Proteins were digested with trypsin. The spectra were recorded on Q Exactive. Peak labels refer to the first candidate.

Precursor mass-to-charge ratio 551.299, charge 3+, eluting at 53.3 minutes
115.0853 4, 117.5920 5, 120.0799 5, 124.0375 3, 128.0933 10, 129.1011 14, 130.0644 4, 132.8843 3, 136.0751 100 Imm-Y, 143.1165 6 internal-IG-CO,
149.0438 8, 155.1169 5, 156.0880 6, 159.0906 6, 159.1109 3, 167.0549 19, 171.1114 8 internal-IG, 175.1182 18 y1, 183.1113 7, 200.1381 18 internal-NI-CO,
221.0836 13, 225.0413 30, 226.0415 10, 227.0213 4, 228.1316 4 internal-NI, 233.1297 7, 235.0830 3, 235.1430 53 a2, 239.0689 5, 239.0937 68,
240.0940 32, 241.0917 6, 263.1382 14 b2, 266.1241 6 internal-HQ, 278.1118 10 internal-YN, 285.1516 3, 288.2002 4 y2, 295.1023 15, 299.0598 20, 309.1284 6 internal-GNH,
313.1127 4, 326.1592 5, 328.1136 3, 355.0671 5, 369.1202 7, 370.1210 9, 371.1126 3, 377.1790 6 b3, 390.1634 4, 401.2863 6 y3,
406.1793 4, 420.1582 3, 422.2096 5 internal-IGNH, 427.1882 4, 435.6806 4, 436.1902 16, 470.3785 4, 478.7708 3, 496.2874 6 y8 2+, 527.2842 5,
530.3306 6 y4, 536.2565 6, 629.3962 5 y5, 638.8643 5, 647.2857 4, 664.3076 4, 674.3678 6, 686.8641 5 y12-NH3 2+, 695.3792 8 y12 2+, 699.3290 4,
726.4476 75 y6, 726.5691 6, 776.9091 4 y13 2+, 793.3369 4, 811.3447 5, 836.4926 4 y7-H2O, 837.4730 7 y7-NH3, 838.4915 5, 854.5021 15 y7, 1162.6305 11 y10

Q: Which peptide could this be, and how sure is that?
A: VYNIGNHQPVELLR, 0.99

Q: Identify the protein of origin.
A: Putative 37.6 kDa protein in cld 5'region (NITMOv2_4523, A0A0K2GJV1), residues 263 to 276.

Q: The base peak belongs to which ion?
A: What appears at m/z 136.0751 is Imm-Y, namely the immonium ion of tyrosine.

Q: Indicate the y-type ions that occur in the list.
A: y1, y2, y3, y4, y5, y6, y7, y8, y10, y12 and y13.